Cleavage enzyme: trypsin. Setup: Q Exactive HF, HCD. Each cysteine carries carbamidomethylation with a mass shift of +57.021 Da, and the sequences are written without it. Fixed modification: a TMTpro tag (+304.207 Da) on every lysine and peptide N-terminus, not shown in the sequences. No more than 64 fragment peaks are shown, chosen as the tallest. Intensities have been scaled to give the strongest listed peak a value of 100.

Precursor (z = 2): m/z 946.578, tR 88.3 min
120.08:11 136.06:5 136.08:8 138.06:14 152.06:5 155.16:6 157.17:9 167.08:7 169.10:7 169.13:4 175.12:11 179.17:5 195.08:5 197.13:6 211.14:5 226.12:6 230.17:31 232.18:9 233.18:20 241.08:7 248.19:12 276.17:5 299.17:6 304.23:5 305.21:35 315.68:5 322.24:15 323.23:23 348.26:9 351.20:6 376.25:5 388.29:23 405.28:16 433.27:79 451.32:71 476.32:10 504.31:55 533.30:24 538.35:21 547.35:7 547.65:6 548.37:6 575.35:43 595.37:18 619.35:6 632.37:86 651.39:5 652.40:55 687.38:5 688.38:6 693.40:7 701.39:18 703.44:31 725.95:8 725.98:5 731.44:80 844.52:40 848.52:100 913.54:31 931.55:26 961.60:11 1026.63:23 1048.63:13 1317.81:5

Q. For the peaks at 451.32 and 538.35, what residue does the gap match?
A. A difference of 87.03 is observed; it matches serine (S), residue mass 87.03.

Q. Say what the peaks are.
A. 451.32 y1, 538.35 y2, 595.37 y3, 652.40 y4, 848.52 y6, 961.60 y7, 1048.63 y8, 1317.81 y11, 433.27 b1, 504.31 b2, 575.35 b3, 632.37 b4, 731.44 b5, 844.52 b6, 931.55 b7, 913.54 b7-H2O, 1026.63 b8-H2O, 405.28 a1, 476.32 a2, 547.35 a3, 703.44 a5, 169.13 int(PV-CO), 197.13 int(PV), 211.14 int(LP), 299.17 int(AAGV), 305.21 cleaved tag

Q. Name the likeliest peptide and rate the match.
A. QAAGVISLPVGGSK (99%)

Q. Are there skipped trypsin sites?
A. Count: 0.